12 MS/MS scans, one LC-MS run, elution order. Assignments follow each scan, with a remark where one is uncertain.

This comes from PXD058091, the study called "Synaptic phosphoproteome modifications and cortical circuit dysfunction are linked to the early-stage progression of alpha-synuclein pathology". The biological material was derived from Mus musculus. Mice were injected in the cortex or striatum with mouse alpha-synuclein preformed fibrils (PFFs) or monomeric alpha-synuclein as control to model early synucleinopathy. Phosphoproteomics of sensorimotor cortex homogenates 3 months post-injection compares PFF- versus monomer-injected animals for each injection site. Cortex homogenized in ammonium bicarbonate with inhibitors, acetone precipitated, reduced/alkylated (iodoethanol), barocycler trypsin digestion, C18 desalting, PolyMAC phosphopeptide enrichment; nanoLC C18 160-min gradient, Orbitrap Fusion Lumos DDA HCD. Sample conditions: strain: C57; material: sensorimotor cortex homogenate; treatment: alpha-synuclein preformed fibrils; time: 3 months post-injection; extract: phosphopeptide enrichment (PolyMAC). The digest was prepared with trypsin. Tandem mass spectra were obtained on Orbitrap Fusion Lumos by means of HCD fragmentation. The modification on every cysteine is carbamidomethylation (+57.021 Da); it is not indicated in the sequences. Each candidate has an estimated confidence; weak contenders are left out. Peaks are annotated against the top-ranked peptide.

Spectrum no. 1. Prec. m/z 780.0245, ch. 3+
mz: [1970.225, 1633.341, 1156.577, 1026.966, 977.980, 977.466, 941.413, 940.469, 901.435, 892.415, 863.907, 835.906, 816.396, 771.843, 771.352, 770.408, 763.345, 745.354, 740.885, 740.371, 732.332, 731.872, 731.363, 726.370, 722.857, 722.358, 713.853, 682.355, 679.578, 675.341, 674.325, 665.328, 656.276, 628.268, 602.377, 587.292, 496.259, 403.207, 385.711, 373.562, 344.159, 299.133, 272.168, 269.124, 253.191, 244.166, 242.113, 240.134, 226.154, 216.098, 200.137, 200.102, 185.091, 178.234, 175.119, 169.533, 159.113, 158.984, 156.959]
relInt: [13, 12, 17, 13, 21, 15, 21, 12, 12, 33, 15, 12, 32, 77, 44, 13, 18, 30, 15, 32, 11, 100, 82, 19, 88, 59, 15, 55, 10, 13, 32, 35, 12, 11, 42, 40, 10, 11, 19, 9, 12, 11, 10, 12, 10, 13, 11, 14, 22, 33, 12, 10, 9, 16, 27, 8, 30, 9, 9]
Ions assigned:
ion	m/z
y1	175.119
int GAA	200.102
b3	216.098
int PGS	242.113
b4-H2O	269.124
int PSGG	299.133
b5	344.159
y5	403.207
b7-H2O	496.259
y7	587.292
y8	674.325
y9	745.354
y10	816.396
y21-H3PO4++	863.907
y22-H3PO4++	892.415
y22++	941.413
y24-H3PO4++	977.466
y14	1156.577
Plausible peptides:
* SGAAGLGGGGSRSS[+79.9663]PGSVAASPSGGGGR - likely, 65%
* SGAAGLGGGGSRS[+79.9663]SPGSVAASPSGGGGR - unlikely, 10%
* SGAAGLGGGGS[+79.9663]RSSPGSVAASPSGGGGR - unlikely, 10%
* something unlisted - unlikely, 15%
Positional isomers that this scan does not fully resolve.
From protein: Oxysterol-binding protein-related protein 10 (Osbpl10, S4R1M9)
Organism: Mus musculus

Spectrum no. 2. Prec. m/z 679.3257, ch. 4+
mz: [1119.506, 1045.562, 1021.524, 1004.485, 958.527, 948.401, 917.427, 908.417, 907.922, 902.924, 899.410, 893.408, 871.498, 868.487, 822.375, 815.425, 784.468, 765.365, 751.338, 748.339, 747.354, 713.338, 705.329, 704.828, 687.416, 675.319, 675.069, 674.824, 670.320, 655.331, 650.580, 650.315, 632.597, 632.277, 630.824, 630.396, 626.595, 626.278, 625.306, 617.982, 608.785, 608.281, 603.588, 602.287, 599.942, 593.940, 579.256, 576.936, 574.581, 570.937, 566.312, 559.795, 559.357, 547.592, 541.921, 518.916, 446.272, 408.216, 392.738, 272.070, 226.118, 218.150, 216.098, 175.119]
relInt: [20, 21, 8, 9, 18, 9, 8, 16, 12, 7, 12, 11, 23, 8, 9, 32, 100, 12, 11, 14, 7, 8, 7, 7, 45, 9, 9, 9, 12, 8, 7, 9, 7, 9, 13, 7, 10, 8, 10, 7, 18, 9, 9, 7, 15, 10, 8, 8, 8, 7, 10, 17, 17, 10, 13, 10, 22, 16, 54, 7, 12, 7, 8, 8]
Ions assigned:
ion	m/z
y1	175.119
int SQ	216.098
b2	226.118
y8++	392.738
y4	446.272
y5	559.357
b5-NH3	608.281
y19+++	617.982
b5	625.306
y6	630.396
y13++	630.824
precursor-H2O++++	674.824
precursor-NH3++++	675.069
precursor-NH3++++ isotope	675.319
y7	687.416
b7-H3PO4	765.365
y8	784.468
y9	871.498
y10	958.527
y11	1045.562
Plausible peptides:
* QPQRDAS[+79.9663]PGRGSHSQSSSPGALTLGR - likely, 70%
* QPQRDASPGRGSHS[+79.9663]QSSSPGALTLGR - unlikely, 15%
* QPQRDASPGRGS[+79.9663]HSQSSSPGALTLGR - unlikely, 10%
Positional isomers that this scan does not fully resolve.
From protein: Synapsin-1 (Syn1, O88935)
Organism: Mus musculus

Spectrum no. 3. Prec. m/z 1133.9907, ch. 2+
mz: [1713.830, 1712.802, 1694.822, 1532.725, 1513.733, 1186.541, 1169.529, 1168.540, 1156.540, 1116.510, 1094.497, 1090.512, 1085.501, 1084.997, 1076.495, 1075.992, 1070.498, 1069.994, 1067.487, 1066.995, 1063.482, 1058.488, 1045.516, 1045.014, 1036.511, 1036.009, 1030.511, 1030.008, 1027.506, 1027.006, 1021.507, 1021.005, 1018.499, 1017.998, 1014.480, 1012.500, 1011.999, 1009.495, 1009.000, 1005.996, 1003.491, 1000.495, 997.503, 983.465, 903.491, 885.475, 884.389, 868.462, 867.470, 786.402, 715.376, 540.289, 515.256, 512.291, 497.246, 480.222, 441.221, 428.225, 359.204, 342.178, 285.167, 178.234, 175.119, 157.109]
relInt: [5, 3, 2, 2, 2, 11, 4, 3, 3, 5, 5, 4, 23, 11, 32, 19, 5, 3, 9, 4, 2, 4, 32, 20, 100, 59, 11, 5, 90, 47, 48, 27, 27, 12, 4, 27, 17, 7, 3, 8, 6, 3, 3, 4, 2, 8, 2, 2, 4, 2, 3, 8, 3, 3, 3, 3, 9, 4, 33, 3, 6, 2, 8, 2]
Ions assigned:
ion	m/z
y1-H2O	157.109
y1	175.119
b2	285.167
y3-NH3	342.178
y3	359.204
y4-H3PO4	428.225
b4-H3PO4	441.221
y5-H3PO4	515.256
b5-H3PO4	540.289
y7-H3PO4	715.376
y8	884.389
y9-H3PO4	885.475
y9	983.465
precursor-H3PO4++	1084.997
precursor-H3PO4++ isotope	1085.501
b11-H3PO4	1186.541
Plausible peptides:
* RQSS[+79.9663]VTSQSQDVASLSS[+79.9663]PSR - possible, 45%
* RQS[+79.9663]SVTSQSQDVASLSS[+79.9663]PSR - unlikely, 30%
* something unlisted - unlikely, 25%
Positional isomers that this scan does not fully resolve.

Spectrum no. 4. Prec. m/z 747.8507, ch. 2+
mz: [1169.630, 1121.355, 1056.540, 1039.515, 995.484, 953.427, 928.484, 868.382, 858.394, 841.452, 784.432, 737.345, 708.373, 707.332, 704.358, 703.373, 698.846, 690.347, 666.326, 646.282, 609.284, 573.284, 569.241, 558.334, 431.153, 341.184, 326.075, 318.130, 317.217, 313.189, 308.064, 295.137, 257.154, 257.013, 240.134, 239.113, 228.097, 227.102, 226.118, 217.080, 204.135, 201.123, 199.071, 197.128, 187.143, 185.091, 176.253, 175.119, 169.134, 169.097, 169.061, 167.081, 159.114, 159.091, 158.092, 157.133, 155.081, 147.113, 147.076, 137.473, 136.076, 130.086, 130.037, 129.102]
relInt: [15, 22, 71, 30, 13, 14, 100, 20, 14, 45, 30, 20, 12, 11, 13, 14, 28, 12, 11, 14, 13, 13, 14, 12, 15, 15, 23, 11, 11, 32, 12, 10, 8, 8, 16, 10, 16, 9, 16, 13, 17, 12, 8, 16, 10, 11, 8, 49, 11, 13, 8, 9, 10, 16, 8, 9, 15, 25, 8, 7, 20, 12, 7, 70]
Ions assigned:
ion	m/z
y1-NH3	158.092
y1	175.119
b3-H3PO4	228.097
b3-H2O	308.064
b3	326.075
b4-H3PO4	341.184
y5	558.334
y7	784.432
y8	841.452
y9	928.484
y10-NH3	1039.515
y10	1056.540
y11	1169.630
Plausible peptides:
* S[+79.9663]GTIQSGPEGNLVR - probable, 90%
* SGT[+79.9663]IQSGPEGNLVR - unlikely, 10%
Positional isomers that this scan does not fully resolve.
Mods: phosphorylation on S1
Cleavages seen: 7 of 13
From protein: Volume-regulated anion channel subunit LRRC8C (Lrrc8c, Q8R502)
Organism: Mus musculus

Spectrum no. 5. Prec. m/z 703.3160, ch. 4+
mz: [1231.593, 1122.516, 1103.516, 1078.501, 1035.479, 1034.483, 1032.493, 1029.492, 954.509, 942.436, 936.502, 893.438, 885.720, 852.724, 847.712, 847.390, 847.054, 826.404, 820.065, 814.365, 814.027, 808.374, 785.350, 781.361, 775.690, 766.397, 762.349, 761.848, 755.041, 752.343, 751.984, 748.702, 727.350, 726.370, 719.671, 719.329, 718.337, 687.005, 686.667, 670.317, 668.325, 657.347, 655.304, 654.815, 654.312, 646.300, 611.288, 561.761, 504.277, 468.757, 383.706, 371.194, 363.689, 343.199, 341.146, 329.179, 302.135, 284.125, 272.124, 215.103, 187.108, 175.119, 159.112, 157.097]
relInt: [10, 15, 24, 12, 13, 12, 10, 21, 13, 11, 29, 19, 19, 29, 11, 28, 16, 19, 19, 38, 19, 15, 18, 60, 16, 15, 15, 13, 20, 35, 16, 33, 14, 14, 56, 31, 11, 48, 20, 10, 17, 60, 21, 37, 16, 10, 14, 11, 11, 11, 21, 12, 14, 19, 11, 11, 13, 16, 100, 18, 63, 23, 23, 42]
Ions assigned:
ion	m/z
b2	157.097
y1	175.119
b3	272.124
int DVS-H2O	284.125
int DVS	302.135
y5++	329.179
a4	343.199
y6-H3PO4++	363.689
b4	371.194
y8-H3PO4++	468.757
y5	657.347
y6-H3PO4	726.370
y18+++	751.984
y20+++	814.027
y20+++ isotope	814.365
y21+++	847.054
y21+++ isotope	847.390
y8-H3PO4	936.502
y15-H3PO4++	942.436
y8	1034.483
y8 isotope	1035.479
y9-H3PO4	1103.516
Plausible peptides:
* GVDVSVGSQHEDRKDS[+79.9663]PIS[+79.9663]PHFTR - probable, 85%
* something unlisted - unlikely, 15%
Mods: phosphorylation on S16 and phosphorylation on S19
Cleavages seen: 7 of 23
From protein: Lipopolysaccharide-responsive and beige-like anchor protein (Lrba, Q9ESE1)
Organism: Mus musculus

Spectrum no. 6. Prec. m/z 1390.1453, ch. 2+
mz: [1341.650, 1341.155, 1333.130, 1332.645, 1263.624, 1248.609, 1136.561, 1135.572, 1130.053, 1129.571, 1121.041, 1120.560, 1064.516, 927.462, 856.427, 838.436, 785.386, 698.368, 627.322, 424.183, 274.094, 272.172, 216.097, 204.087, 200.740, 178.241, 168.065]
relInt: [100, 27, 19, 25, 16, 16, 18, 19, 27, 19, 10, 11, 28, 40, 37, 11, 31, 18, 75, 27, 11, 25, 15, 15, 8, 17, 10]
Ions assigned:
ion	m/z
int SQ	216.097
y2	272.172
b4	424.183
y6	627.322
y7	698.368
y8	785.386
y9	856.427
y10	927.462
y11	1064.516
y22-H2O++	1121.041
y23-H3PO4++	1129.571
y12	1135.572
y13	1263.624
precursor-H3PO4++	1341.155
Plausible peptides:
* [-17.0265]-QPSQPTTSQS[+79.9663]LGQLQAHAASAPGSNPR - unlikely, 30%
* [-17.0265]-QPSQPTTS[+79.9663]QSLGQLQAHAASAPGSNPR - unlikely, 25%
* [-17.0265]-QPSQPT[+79.9663]TSQSLGQLQAHAASAPGSNPR - unlikely, 15%
* [-17.0265]-QPSQPTT[+79.9663]SQSLGQLQAHAASAPGSNPR - unlikely, 15%
Positional isomers that this scan does not fully resolve.

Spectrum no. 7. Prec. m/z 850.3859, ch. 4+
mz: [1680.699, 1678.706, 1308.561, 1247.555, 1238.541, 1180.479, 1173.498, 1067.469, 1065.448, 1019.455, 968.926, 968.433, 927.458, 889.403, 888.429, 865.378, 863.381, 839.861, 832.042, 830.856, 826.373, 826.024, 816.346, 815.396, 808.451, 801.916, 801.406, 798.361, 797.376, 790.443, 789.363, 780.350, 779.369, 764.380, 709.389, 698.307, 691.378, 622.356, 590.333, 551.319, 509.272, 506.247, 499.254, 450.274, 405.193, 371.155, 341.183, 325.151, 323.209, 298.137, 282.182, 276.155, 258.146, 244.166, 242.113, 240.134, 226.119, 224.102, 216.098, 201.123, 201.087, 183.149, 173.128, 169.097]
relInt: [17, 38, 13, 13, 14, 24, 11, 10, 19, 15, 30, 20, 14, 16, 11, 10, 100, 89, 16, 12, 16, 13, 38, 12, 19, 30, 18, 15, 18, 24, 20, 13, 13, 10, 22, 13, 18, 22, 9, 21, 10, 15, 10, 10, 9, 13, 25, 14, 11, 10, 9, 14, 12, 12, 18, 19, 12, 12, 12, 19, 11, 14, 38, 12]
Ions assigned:
ion	m/z
a2	173.128
b2	201.123
int TN	216.098
int PGS-H2O	224.102
b3-H2O	240.134
int PGS	242.113
b3	258.146
y2	276.155
int PIA	282.182
b4-H3PO4	341.183
int PGSE	371.155
y3	405.193
int PGSEK	499.254
y4	506.247
b6-H3PO4	551.319
b7-H3PO4	622.356
b8-H3PO4	709.389
y22+++	780.350
b8-H2O	789.363
b9-H3PO4	808.451
y15-H2O++	830.856
y15++	839.861
y7	863.381
b9-H2O	888.429
y16++	889.403
y18++	968.433
y18++ isotope	968.926
y9	1065.448
y20-NH3++	1067.469
y10	1180.479
y24-NH3++	1238.541
y11	1308.561
y15	1678.706
Plausible peptides:
* TVGT[+79.9663]PIASVPGSTNTGTVPGSEKDSDPMETEEK - likely, 65%
* T[+79.9663]VGTPIASVPGSTNTGTVPGSEKDSDPMETEEK - unlikely, 35%
Positional isomers that this scan does not fully resolve.
From protein: 26S proteasome non-ATPase regulatory subunit 1 (Psmd1, Q3TXS7)
Organism: Mus musculus

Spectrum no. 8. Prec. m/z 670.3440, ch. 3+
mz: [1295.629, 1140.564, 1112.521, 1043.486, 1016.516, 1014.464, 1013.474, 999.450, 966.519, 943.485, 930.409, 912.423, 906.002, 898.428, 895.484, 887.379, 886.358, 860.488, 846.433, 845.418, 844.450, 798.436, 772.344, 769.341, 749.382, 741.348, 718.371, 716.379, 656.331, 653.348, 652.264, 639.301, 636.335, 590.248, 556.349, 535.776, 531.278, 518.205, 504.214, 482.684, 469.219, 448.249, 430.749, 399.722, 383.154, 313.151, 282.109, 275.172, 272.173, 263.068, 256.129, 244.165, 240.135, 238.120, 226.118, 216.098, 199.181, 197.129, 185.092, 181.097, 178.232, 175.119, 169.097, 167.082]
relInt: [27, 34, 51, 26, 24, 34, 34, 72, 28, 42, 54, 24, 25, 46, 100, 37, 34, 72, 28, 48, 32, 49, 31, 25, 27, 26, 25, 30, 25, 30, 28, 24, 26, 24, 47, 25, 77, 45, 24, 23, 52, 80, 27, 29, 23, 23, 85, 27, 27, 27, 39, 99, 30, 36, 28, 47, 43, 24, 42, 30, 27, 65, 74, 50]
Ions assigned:
ion	m/z
y8++	399.722
y9++	448.249
y5	531.278
y8	798.436
y9	895.484
b8	930.409
y10	966.519
b9	1043.486
Plausible peptides:
* RPES[+79.9663]PPSVLAPPAVPTADK - likely, 70%
* RPESPPS[+79.9663]VLAPPAVPTADK - unlikely, 15%
Positional isomers that this scan does not fully resolve.
From protein: Myeloid/lymphoid or mixed-lineage leukemia; translocated to, 6 (Mllt6, B1AR10)
Organism: Mus musculus

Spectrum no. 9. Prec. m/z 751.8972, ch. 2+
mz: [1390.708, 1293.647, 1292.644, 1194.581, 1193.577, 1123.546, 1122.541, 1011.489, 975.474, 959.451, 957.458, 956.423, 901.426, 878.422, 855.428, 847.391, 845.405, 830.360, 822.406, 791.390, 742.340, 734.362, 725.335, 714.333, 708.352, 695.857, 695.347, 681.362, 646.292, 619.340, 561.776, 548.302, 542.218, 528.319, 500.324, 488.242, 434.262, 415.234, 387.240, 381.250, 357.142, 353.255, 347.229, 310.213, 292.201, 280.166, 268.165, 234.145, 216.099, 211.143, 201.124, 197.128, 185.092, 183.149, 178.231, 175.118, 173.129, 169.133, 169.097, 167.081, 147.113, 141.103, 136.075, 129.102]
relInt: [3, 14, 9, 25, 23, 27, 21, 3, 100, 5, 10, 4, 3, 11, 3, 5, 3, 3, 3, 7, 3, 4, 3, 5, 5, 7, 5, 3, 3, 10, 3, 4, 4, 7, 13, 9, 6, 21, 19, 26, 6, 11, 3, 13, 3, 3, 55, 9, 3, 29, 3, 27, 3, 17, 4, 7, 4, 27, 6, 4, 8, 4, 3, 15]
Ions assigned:
ion	m/z
y1-H2O	129.102
y1	147.113
int PS-H2O	167.081
int PV-CO	169.133
int SL-CO	173.129
a2	183.149
int PS	185.092
int PV	197.128
int SL	201.124
b2	211.143
y2	234.145
int PVA	268.165
b3-H2O	292.201
b3	310.213
y3	347.229
a4	353.255
int PSGD	357.142
b4	381.250
int PVAF	415.234
y4	434.262
y10++	488.242
a5	500.324
b5	528.319
int PSGDAN	542.218
y5	548.302
y11++	561.776
y6	619.340
y14++	695.347
y7	734.362
y8	791.390
y9	878.422
y10-H2O	957.458
y10	975.474
y11	1122.541
y11 isotope	1123.546
y12	1193.577
y12 isotope	1194.581
y13	1292.644
Plausible peptides:
* IPVAFPSGDANSLSK - confident, 99%
Mods: none
Cleavages seen: 14 of 14
From protein: DmX-like protein 2 (Dmxl2, Q8BPN8)
Organism: Mus musculus

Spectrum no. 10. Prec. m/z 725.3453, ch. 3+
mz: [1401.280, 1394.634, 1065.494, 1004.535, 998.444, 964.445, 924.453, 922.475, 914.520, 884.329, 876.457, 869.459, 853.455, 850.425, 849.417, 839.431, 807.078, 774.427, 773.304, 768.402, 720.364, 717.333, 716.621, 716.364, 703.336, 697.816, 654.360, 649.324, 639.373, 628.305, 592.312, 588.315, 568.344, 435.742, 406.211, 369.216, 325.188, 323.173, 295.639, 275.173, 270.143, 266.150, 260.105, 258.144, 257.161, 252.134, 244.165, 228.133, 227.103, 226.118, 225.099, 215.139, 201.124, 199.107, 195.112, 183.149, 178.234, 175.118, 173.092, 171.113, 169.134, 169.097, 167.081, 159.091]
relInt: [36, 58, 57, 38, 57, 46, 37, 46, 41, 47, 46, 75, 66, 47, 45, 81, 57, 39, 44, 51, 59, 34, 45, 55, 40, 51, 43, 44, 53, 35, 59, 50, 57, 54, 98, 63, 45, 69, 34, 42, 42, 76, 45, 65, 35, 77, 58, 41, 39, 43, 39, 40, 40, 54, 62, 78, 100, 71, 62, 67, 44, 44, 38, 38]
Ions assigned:
ion	m/z
a2	183.149
int PTA-H2O	252.134
y2-H2O	257.161
y2-NH3	258.144
int PTA	270.143
y2	275.173
int PTAV	369.216
y3	406.211
y5	592.312
y12-H3PO4++	697.816
y7	849.417
y7 isotope	850.425
y8	964.445
y9	1065.494
y12-H3PO4	1394.634
Plausible peptides:
* LPTAVSLYS[+79.9663]PTDEQSVMQK - probable, 85%
* something unlisted - unlikely, 15%
Mods: phosphorylation on S9
Cleavages seen: 6 of 18
From protein: Protein piccolo (Pclo, Q9QYX7)
Organism: Mus musculus

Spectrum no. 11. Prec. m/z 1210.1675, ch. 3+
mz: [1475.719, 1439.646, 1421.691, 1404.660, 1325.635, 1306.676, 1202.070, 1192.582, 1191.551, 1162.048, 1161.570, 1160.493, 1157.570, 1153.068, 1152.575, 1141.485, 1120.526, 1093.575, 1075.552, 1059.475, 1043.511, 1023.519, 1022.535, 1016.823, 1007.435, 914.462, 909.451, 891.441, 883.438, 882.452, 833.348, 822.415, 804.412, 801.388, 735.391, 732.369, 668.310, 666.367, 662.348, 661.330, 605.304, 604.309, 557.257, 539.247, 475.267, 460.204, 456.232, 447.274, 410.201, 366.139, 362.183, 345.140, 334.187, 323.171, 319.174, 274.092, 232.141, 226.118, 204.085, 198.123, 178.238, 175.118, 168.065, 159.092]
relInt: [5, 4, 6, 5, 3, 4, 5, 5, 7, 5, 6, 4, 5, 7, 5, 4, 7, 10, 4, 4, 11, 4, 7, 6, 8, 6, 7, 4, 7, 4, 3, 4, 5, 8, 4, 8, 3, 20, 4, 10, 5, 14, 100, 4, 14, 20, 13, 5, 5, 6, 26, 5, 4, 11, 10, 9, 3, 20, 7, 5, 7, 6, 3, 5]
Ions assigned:
ion	m/z
int QP-CO	198.123
int QP	226.118
int QPP	323.171
a3	334.187
y3-H2O	345.140
b3	362.183
int PPQS	410.201
a4	447.274
y4	460.204
b4	475.267
y5-H2O	539.247
y5	557.257
b5	604.309
b6	661.330
b7	732.369
b8-H3PO4	801.388
b10-H3PO4	1043.511
b10	1141.485
b21++	1160.493
Plausible peptides:
* [-17.0265]-QLHIEGAS[+79.9663]LELSDDDTESKTSDVNDT[+79.9663]QPPQSE - unlikely, 20%
* [-17.0265]-QLHIEGAS[+79.9663]LELSDDDTESKTS[+79.9663]DVNDTQPPQSE - unlikely, 15%
* [-17.0265]-QLHIEGAS[+79.9663]LELS[+79.9663]DDDTESKTSDVNDTQPPQSE - unlikely, 15%
* [-17.0265]-QLHIEGAS[+79.9663]LELSDDDTES[+79.9663]KTSDVNDTQPPQSE - unlikely, 15%
* something unlisted - unlikely, 35%
Positional isomers that this scan does not fully resolve.

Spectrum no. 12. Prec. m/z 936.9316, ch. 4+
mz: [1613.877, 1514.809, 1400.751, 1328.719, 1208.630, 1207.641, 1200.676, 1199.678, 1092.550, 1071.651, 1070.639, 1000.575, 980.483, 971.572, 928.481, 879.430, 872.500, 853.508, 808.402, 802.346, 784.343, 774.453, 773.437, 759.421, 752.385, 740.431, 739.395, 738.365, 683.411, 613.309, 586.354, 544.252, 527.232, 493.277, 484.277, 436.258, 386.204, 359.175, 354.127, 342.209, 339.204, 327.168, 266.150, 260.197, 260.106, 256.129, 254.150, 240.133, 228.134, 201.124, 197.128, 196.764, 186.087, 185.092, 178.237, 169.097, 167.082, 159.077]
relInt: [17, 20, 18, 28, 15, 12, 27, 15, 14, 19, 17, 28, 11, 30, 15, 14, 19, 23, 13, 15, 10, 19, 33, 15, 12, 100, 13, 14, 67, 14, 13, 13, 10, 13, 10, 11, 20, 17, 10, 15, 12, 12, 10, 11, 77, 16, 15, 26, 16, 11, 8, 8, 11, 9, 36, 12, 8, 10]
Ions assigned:
ion	m/z
b2	159.077
y4-NH3++	201.124
int PAA	240.133
b3-H2O	254.150
int PPA	266.150
int PAAV	339.204
y7++	342.209
int NPF	359.175
b4	386.204
int PPAAV	436.258
y6	586.354
b6-NH3	613.309
y7	683.411
y8	740.431
y9	853.508
y10	1000.575
y12	1200.676
Plausible peptides:
* ASLNPFDEDDLSS[+79.9663]PTEGAIS[+79.9663]PAAVEAFLGPPAAVTK - unlikely, 30%
* ASLNPFDEDDLS[+79.9663]S[+79.9663]PTEGAISPAAVEAFLGPPAAVTK - unlikely, 10%
* ASLNPFDEDDLS[+79.9663]SPTEGAIS[+79.9663]PAAVEAFLGPPAAVTK - unlikely, 10%
* something unlisted - possible, 50%
Positional isomers that this scan does not fully resolve.